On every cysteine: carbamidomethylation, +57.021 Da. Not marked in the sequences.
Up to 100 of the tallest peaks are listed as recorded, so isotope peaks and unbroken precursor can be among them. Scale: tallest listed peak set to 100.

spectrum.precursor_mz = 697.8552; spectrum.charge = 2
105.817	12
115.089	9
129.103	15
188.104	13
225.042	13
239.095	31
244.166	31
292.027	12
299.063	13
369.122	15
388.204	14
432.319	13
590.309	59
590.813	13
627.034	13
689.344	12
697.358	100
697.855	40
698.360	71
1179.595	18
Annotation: 244.17 = y(2) | 1179.60 = y(10) | 590.31 = y(10)++ | 129.10 = y(1)-H2O | 188.10 = a(2) | 689.34 = prec-NH3++ | 697.86 = prec++ | 590.81 = y(10)++ 13C
Peptide: NTPQHETQSKPK (low, 60%); alternatively something else (low, 40%)

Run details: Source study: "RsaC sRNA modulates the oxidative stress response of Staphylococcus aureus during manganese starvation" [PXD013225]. The sample analysed here came from Staphylococcus aureus. The study examines how the atypical small RNA RsaC of Staphylococcus aureus controls the oxidative stress response, manganese import and nutritional immunity. Label-free proteomics compared cytoplasmic proteins of tested strains grown for 6 h in BHI or in manganese-depleted (chelex-treated) BHI with or without added MnCl2. Conditions of this sample: material: cytoplasmic proteins; method: label-free nanoLC-MS/MS. The proteins were cleaved with trypsin.